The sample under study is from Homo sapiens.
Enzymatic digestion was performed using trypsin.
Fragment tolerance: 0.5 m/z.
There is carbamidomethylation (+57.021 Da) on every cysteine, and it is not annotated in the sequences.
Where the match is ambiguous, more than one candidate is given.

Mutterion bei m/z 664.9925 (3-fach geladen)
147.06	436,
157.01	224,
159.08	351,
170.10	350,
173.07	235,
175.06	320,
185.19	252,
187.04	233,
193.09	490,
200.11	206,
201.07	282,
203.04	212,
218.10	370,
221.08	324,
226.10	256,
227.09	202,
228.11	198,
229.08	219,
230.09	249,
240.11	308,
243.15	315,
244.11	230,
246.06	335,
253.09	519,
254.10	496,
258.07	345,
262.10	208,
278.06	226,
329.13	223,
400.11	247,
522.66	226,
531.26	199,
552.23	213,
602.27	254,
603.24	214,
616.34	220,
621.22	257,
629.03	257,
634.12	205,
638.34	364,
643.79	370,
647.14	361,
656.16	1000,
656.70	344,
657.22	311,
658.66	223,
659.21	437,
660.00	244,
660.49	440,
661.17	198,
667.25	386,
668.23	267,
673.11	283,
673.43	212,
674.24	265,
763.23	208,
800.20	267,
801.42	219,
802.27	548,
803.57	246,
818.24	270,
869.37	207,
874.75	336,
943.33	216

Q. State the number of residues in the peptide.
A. A total of 17 residues.

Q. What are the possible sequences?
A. NMLKM[Oxidation]EWNKEAAANAQK (prob. 0.95)

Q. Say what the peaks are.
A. 147.06 (y1+), 159.08 (imm W), 218.10 (a2+), 229.08 (b2-NH3+), 246.06 (b2+), 329.13 (y3-NH3+), 522.66 (y10++), 531.26 (y5+), 602.27 (y6+), 634.12 (b5+), 659.21 (parent-H2O+++), 673.11 (y7+), 763.23 (b6+), 802.27 (y8+), 818.24 (y14++), 874.75 (y15++)

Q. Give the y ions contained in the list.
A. y1, y5, y6, y7, y8, y10, y14 and y15.

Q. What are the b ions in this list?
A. b2, b5 and b6.

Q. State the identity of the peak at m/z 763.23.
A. Peak at m/z 763.23, assigned b6+: the first 6 residues (NMLKME), charge 1+.

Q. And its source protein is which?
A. Cysteine-rich secretory protein 3 (CRISP3, P54108), residues 59 to 75.